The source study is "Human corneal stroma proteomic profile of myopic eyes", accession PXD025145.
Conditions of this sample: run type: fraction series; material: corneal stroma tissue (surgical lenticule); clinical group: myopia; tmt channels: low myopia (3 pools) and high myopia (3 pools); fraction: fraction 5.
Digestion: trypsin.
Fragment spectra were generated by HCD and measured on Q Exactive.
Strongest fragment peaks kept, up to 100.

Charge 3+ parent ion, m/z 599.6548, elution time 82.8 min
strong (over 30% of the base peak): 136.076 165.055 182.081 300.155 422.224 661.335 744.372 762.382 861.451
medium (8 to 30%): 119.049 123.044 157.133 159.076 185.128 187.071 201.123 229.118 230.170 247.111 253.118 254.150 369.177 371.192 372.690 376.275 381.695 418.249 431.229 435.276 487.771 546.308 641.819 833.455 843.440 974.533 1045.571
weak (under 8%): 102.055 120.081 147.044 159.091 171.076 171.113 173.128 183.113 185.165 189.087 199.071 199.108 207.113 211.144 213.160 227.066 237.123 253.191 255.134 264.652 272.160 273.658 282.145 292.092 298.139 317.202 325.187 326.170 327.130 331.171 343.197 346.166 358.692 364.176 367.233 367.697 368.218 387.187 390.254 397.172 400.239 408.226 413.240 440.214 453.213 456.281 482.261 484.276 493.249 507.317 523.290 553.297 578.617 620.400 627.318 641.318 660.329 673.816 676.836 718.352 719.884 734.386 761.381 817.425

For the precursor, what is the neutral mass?
1795.943 Da, obtained as 3 × (m/z − 1.00728).

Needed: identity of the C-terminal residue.
Tyrosine, symbol Y.

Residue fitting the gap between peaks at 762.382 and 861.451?
It works out to 99.069, which fits valine (V) (residue mass 99.068).

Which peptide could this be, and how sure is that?
(tmt)-STQDTVIALDALSAY, very strong

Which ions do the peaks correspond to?
182.081 = y1, 253.118 = y2, 317.202 = b1, 418.249 = b2, 546.308 = b3, 661.335 = b4, 762.382 = b5, 861.451 = b6, 974.533 = b7, 1045.571 = b8, 400.239 = b2-H2O, 744.372 = b5-H2O, 843.440 = b6-H2O, 390.254 = a2, 734.386 = a5, 833.455 = a6, 157.133 = internal-IA-CO, 159.076 = internal-SA, 173.128 = internal-TV-CO, 183.113 = internal-TV-H2O, 185.128 = internal-IA, 185.165 = internal-VI-CO, 187.071 = internal-DA, 201.123 = internal-TV, 213.160 = internal-VI, 229.118 = internal-LD, 254.150 = internal-ALS-H2O, 272.160 = internal-ALS, 300.155 = internal-ALD, 343.197 = internal-ALSA, 371.192 = internal-ALDA, 387.187 = internal-DALS, 413.240 = internal-IALD, 136.076 = immonium Y, 230.170 = intact tag

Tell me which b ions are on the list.
b1, b2, b3, b4, b5, b6, b7 and b8.

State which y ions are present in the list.
y1 and y2.